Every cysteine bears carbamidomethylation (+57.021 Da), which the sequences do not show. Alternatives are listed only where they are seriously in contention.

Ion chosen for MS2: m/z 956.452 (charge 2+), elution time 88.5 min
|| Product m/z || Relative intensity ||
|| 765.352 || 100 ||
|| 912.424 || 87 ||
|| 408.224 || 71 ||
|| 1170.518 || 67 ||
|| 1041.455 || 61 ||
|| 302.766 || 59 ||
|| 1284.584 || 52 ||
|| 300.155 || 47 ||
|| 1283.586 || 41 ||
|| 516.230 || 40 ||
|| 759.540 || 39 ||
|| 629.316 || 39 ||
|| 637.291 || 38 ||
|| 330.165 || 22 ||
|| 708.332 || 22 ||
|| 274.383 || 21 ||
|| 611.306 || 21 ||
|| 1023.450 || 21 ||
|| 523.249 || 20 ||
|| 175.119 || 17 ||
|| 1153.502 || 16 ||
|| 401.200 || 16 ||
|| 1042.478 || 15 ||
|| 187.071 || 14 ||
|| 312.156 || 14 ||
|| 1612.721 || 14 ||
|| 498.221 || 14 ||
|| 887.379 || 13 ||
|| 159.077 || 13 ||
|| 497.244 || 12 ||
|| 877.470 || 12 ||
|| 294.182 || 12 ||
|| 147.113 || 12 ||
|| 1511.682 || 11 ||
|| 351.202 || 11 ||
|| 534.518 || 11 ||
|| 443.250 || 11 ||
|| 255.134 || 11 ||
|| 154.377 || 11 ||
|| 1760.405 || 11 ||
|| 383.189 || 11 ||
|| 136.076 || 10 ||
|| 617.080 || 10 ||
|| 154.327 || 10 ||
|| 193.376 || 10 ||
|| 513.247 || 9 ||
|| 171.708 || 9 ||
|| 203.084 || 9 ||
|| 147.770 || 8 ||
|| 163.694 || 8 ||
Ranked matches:
#1 DALTDLLEEFGANDGGFK: confident
Modifications: none | Matched intensity: 72% | Protein: LD15002p (Pur-alpha, Q95RR6) | Precursor neutral mass: 1910.889 Da | Residues whose order the peaks leave open: D1-A2
Identified fragments: 147.113 y1; 294.182 y2; 351.202 y3; 408.224 y4; 523.249 y5; 637.291 y6; 708.332 y7; 765.352 y8; 912.424 y9; 1041.455 y10; 1170.518 y11; 1283.586 y12; 1511.682 y14; 187.071 b2; 300.155 b3; 401.200 b4; 516.230 b5; 629.316 b6; 1023.450 y10-H2O; 383.189 b4-H2O; 498.221 b5-H2O; 611.306 b6-H2O; 159.077 a2; 312.156 LTD-H2O internal; 330.165 LTD internal; 443.250 LTDL internal; 1284.584 y12 M+1

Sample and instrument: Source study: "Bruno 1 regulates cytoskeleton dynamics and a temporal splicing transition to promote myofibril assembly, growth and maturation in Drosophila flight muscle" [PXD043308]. organism=Drosophila melanogaster. The enzyme used for digestion was trypsin. Data were collected with HCD fragmentation on Q Exactive HF.